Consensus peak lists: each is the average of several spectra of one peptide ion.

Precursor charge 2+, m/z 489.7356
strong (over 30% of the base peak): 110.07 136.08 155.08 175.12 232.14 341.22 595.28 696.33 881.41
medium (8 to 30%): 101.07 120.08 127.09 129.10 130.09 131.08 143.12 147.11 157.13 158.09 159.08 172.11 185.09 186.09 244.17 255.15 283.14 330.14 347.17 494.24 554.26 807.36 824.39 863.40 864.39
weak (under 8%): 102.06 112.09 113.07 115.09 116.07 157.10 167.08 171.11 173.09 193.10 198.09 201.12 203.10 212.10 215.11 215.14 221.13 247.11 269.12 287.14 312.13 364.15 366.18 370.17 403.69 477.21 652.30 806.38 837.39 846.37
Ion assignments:
y1 +R: 175.12
y2 +G: 232.14
y3 +D: 347.17
y4 +F: 494.24
y5 +T: 595.28
y6 +T: 696.33
y7 +Q: 824.39
y8 +G: 881.41
b2 +PG: 155.08
b3 +Q: 283.14
y1-NH3: 158.09
y2-NH3: 215.11
y3-NH3: 330.14
y4-NH3: 477.21
y7-H2O: 806.38
y7-NH3: 807.36
y7-H2O++: 403.69
y8-H2O: 863.40
y8-NH3: 864.39
b4-H2O: 366.18
a2: 127.09
a3: 255.15
int. TT-H2O: 185.09
int. GQ: 186.09
int. TT: 203.10
int. GQT-H2O: 269.12
int. GQT: 287.14
int. TFD: 364.15
immonium Q: 101.07
immonium R-NH3: 112.09
immonium F: 120.08
Call: PGQTTFDGR [99%]
Molecular formula: C41H63N13O15; Explained intensity: 62%; Protein: NADH-quinone oxidoreductase subunit E (nuoE, P0AFD1); Order not shown by the fragments: none

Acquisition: The origin of the sample is Escherichia coli. Fragmentation | HCD.